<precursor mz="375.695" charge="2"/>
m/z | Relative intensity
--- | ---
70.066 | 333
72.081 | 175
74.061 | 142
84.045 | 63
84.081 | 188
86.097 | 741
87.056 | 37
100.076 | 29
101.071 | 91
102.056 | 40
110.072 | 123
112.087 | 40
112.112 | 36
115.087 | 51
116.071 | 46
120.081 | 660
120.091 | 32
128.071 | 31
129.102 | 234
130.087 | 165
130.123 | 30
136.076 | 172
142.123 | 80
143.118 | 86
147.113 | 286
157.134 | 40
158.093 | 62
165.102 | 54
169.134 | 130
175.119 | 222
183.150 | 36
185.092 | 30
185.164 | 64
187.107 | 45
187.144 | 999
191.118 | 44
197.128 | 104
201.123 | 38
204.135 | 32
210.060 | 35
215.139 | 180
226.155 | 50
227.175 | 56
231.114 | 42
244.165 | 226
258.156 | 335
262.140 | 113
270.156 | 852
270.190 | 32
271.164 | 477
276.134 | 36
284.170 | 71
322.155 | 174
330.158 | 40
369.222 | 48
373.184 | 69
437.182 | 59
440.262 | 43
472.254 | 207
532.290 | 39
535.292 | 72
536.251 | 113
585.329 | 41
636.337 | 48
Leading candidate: TLTC[Carbamidomethyl]AGK
Match confidence: medium, 80%
Other contenders: none found
Labelled peaks:
y1 147.113
y2 204.135
y5 536.251
b2 215.139
y1-H2O 129.102
y1-NH3 130.087
y2-NH3 187.107
b2-H2O 197.128
a1 74.061
a2 187.144
imm(K-NH3) 84.081
imm(L/I) 86.097

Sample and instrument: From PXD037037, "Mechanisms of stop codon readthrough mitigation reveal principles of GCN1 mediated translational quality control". The study covers Caenorhabditis elegans and Homo sapiens. The proteins underwent trypsin digestion. Recorded with HCD fragmentation (instrument: Q Exactive HF).